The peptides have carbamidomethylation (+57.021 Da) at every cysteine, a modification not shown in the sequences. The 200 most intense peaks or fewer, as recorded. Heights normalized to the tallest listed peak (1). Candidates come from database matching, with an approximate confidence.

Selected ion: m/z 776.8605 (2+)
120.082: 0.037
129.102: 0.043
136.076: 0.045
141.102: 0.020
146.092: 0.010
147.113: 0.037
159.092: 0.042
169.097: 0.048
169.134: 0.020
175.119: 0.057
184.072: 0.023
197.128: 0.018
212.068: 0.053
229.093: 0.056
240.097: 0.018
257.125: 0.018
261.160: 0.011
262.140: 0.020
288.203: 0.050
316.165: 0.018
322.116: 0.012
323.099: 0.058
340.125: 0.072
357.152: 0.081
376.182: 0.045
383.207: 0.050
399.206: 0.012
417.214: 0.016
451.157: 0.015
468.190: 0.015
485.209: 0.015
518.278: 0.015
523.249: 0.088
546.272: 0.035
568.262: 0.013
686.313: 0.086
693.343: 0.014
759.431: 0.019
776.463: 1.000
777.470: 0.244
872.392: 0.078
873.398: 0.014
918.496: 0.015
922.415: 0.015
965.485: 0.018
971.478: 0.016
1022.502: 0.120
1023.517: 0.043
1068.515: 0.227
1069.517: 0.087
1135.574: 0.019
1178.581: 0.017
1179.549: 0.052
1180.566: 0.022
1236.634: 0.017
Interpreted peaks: 147.113: y1+ +K | 262.140: y2+ +D | 376.182: y3+ +N | 523.249: y4+ +F | 686.313: y5+ +Y | 872.392: y6+ +W | 1068.515: y8+ +PV | 229.093: b2+ +NN | 357.152: b3+ +Q | 485.209: b4+ +Q | 129.102: y1-H2O+ | 1179.549: y9-NH3+ | 212.068: b2-NH3+ | 340.125: b3-NH3+ | 169.134: int. PV-CO | 197.128: int. PV | 257.125: int. QQ | 383.207: int. PVW | 546.272: int. PVWY | 693.343: int. PVWYF | 120.082: Imm-F | 136.076: Imm-Y | 159.092: Imm-W | 873.398: y6+ isotope | 1069.517: y8+ isotope
Match: NNQQPVWYFNDK [99%]
Modifications: none
Theoretical neutral mass: 1551.7106 Da
Cleavages seen: 9 of 11
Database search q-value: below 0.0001
From protein: Beta-adaptin-like protein (LOC101252011, A0A3Q7HW92)
Order taken from the database: P5-V6

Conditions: The biological source of the sample is Solanum lycopersicum. Peptides were produced with trypsin as the protease. Instrument of acquisition: Q Exactive.